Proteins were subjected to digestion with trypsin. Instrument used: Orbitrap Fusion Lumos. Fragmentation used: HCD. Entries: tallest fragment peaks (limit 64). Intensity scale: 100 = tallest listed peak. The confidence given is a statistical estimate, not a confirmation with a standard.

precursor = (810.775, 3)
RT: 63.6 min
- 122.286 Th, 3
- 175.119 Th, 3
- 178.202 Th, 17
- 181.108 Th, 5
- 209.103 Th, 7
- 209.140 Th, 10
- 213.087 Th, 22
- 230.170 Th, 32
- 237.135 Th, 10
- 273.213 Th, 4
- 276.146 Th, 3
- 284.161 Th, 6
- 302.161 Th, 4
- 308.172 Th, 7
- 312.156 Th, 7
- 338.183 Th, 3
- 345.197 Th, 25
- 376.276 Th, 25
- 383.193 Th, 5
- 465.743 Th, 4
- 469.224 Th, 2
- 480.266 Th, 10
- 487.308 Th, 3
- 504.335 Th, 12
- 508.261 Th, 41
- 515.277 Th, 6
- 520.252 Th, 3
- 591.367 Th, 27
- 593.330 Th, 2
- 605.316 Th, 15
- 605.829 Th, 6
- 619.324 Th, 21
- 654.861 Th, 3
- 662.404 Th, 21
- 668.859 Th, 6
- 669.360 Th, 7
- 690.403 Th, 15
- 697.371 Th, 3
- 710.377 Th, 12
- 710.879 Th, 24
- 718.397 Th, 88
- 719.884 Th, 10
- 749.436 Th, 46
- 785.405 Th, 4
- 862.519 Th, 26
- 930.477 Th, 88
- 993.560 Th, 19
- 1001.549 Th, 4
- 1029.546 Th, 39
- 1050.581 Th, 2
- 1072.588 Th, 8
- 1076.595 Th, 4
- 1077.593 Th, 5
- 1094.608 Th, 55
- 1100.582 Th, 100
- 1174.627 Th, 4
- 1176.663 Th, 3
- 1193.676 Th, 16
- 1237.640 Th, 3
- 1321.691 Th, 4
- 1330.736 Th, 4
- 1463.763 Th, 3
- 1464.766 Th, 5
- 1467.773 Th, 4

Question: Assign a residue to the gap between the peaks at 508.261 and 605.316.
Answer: Gap: 97.055 | Match: proline (P) | Residue mass: 97.053

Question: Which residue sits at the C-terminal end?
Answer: Residue: lysine (K).

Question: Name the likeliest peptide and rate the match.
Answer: (+229.16)-DYPLPDVAHVTMLSASQK(+229.16), very strong, 99%

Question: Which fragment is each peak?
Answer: [(181.11, "int. AH-28"), (209.10, "int. AH"), (209.14, "int. HV-28"), (213.09, "int. PD"), (230.17, "cleaved tag"), (237.14, "int. HV"), (308.17, "int. VAH"), (312.16, "int. PDV"), (338.18, "int. HVT"), (345.20, "b1"), (376.28, "y1"), (383.19, "int. PDVA"), (469.22, "int. HVTM"), (480.27, "a2"), (487.31, "y2-17"), (504.34, "y2"), (508.26, "b2"), (520.25, "int. PDVAH"), (591.37, "y3"), (593.33, "int. PLPDVA"), (605.32, "b3"), (619.32, "b9^2"), (662.40, "y4"), (668.86, "b10^2"), (669.36, "b10^2 M+1"), (690.40, "a4"), (710.38, "b11-18^2"), (718.40, "b4"), (749.44, "y5"), (862.52, "y6"), (930.48, "b6"), (993.56, "y7"), (1001.55, "a7"), (1029.55, "b7"), (1072.59, "a8"), (1076.60, "y8-18"), (1077.59, "y8-18 M+1"), (1094.61, "y8"), (1100.58, "b8"), (1193.68, "y9"), (1237.64, "b9"), (1330.74, "y10")]

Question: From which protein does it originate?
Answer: Cytochrome c oxidase subunit 4 isoform 1, mitochondrial (Cox4i1, P19783), residues 43 to 60.